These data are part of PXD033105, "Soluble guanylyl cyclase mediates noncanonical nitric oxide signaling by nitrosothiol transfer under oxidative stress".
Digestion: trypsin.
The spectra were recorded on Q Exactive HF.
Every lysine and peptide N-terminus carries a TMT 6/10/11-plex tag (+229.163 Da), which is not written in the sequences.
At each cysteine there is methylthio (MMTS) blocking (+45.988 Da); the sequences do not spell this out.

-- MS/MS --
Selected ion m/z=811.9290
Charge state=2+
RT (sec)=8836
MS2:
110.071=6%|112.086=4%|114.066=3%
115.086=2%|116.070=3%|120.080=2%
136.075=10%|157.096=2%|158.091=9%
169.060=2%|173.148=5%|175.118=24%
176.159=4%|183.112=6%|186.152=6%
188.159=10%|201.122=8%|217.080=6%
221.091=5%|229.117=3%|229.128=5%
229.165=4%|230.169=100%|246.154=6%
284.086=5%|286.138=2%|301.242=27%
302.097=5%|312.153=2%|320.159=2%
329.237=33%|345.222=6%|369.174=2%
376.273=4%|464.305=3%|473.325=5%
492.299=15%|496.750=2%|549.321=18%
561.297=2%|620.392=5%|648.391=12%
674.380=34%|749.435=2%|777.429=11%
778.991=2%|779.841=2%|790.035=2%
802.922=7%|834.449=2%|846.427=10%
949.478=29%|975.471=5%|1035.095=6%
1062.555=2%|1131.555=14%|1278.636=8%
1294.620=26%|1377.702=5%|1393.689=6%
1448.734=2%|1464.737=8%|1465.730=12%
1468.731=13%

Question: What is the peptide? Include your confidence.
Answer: {"VYGVEGDLSEVAR": "99%"}

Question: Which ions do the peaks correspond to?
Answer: 175.118 [y(1)], 246.154 [y(2)], 345.222 [y(3)], 561.297 [y(5)], 674.380 [y(6)], 846.427 [y(8)], 975.471 [y(9)], 1131.555 [y(11)], 1294.620 [y(12)], 329.237 [b(1)], 492.299 [b(2)], 549.321 [b(3)], 648.391 [b(4)], 777.429 [b(5)], 834.449 [b(6)], 949.478 [b(7)], 1062.555 [b(8)], 1278.636 [b(10)], 1377.702 [b(11)], 1448.734 [b(12)], 158.091 [y(1)-NH3], 229.128 [y(2)-NH3], 301.242 [a(1)], 464.305 [a(2)], 620.392 [a(4)], 749.435 [a(5)], 802.922 [prec-H2O++], 157.096 [internal GV], 183.112 [internal LS-H2O], 201.122 [internal LS], 217.080 [internal SE], 221.091 [internal YG], 229.117 [internal VE], 284.086 [internal EGD-H2O], 286.138 [internal GVE], 302.097 [internal EGD], 320.159 [internal YGV], 112.086 [imm. R-NH3], 136.075 [imm. Y], 230.169 [tag ion]

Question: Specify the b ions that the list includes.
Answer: b1, b2, b3, b4, b5, b6, b7, b8, b10, b11 and b12.